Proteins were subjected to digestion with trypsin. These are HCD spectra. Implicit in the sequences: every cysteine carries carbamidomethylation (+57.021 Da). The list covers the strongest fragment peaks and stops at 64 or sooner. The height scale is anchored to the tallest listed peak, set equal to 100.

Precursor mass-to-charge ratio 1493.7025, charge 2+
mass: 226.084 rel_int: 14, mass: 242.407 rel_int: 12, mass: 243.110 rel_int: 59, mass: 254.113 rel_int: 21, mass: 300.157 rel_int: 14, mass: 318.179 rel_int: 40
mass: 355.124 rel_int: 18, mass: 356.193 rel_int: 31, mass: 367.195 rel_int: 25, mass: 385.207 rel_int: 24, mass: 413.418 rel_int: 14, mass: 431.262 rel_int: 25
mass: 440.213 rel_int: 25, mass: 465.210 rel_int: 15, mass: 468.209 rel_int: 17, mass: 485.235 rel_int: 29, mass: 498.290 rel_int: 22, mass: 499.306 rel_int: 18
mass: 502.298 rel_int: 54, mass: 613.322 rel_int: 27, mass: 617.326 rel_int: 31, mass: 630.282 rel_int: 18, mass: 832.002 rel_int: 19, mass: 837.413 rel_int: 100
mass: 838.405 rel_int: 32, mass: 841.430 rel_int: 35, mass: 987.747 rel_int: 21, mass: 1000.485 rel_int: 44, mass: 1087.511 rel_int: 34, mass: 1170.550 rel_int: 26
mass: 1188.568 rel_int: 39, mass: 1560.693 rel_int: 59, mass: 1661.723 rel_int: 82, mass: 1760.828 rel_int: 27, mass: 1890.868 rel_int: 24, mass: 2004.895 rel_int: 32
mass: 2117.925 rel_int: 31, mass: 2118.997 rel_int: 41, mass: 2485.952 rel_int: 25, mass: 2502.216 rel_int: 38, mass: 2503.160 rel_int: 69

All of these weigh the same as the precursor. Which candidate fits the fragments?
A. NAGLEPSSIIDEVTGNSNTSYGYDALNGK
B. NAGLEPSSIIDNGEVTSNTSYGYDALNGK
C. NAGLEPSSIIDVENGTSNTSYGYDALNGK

A; NAGLEPSSIIDEVTGNSNTSYGYDALNGK. A count of matched b and y ions gives 16 for A, 13 for B and 14 for C.

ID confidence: 0.99
Identified fragments: 226.084 b3-NH3+; 243.110 b3+; 300.157 internal GLE; 318.179 y3+; 356.193 b4+; 385.207 internal PSSI; 431.262 y4+; 468.209 b5-NH3+; 485.235 b5+; 498.290 internal PSSII; 502.298 y5+; 613.322 internal PSSIID; 617.326 y6+; 837.413 y8+; 1000.485 y9+; 1087.511 y10+; 1170.550 y11-H2O+; 1188.568 y11+; 1560.693 y15+; 1661.723 y16+; 1760.828 y17+; 2004.895 y19+; 2117.925 y20+